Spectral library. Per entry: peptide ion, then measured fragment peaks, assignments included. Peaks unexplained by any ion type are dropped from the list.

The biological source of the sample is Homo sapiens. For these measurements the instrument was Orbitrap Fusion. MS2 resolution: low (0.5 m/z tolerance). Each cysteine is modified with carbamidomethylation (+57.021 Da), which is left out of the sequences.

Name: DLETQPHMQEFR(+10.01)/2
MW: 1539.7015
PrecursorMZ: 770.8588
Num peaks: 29
167.1 5 y1-H2O
185.1 19 y1
201.1 39 a2
229.2 27 b2
332.1 16 y2
358.2 15 b3
359.2 5 b3+i
429.2 10 y6(2+)
441.2 9 b4-H2O
459.2 9 b4
461.2 4 y3
477.6 13 y7(2+)
533.0 10 y8-H2O(2+)
583.3 15 y9-H2O(2+)
589.3 11 y4
592.5 7 y9(2+)
720.4 15 y5
721.4 7 y5+i
857.3 14 y6
858.3 6 y6+i
936.4 7 y7-H2O
954.4 100 y7
955.4 41 y7+i
1065.4 7 y8-NH3
1082.4 10 y8
1083.4 7 y8+i
1183.5 18 y9
1184.6 8 y9+i
1312.5 5 y10
ID confidence: confident

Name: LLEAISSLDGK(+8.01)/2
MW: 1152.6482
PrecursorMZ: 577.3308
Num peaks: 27
137.1 11 y1-H2O
155.1 8 y1
194.1 4 y2-H2O
199.2 100 a2
212.2 27 y2
227.1 45 b2
309.1 4 y3-H2O
327.2 22 y3
356.1 11 b3
399.2 4 a4
427.3 8 b4
440.2 13 y4
509.2 3 y5-H2O
527.3 20 y5
528.2 4 y5+i
596.3 6 y6-H2O
614.3 50 y6
615.3 12 y6+i
727.4 28 y7
728.4 9 y7+i
798.4 28 y8
799.4 11 y8+i
909.4 13 y9-H2O
927.4 44 y9
928.4 25 y9+i
1040.5 8 y10
1041.5 6 y10+i
ID confidence: confident

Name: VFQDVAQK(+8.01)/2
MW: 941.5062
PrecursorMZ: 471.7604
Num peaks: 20
120.1 100 immonium F
137.1 28 y1-H2O
155.1 16 y1
219.1 51 a2
247.1 11 b2
265.1 9 y2-H2O
266.1 17 y2-NH3
283.2 14 y2
347.2 11 a3
354.2 27 y3
453.2 18 y4
454.2 7 y4+i
568.3 18 y5
678.4 10 y6-H2O
679.3 21 y6-NH3
680.4 7 y6-NH3+i
696.4 17 y6
697.4 9 y6+i
843.4 14 y7
844.4 7 y7+i
ID confidence: confident

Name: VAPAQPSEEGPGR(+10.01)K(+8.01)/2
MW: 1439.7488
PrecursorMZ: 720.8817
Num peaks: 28
143.1 5 a2
155.0 2 y1
171.1 3 b2
240.1 3 a3
268.1 3 b3
339.1 2 b4
467.2 3 b5
475.3 3 y4
487.9 8 y9(2+)
532.3 11 y5
533.4 2 y5+i
551.9 5 y10(2+)
587.4 4 y11(2+)
636.0 56 y12(2+)
661.3 5 y6
662.2 2 y6+i
671.5 8 y13(2+)
790.4 2 y7
877.4 6 y8
956.4 5 y9-H2O
974.5 100 y9
975.4 34 y9+i
1084.5 2 y10-H2O
1085.5 5 y10-NH3
1173.5 9 y11
1174.5 5 y11+i
1270.6 8 y12
1271.6 6 y12+i
ID confidence: confident

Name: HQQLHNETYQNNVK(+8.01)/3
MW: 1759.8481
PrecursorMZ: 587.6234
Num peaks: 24
155.1 51 y1
248.1 15 b2-H2O
254.1 11 y2
266.0 34 b2
322.7 37 b5(2+)
376.1 20 b3-H2O
379.8 46 b6(2+)
394.2 30 b3
444.4 26 b7(2+)
465.2 11 y4-NH3 or b11(3+)
482.3 19 y4
485.8 33 b8-H2O(2+)
494.8 43 b8(2+)
507.2 43 b4
567.3 25 b9-H2O(2+)
576.3 100 b9(2+)
593.3 13 y5-NH3
610.3 12 y5
640.4 28 b10(2+)
644.3 19 b5
697.4 23 b11(2+)
773.4 17 y6
774.3 11 y6+i
874.3 23 y7
ID confidence: confident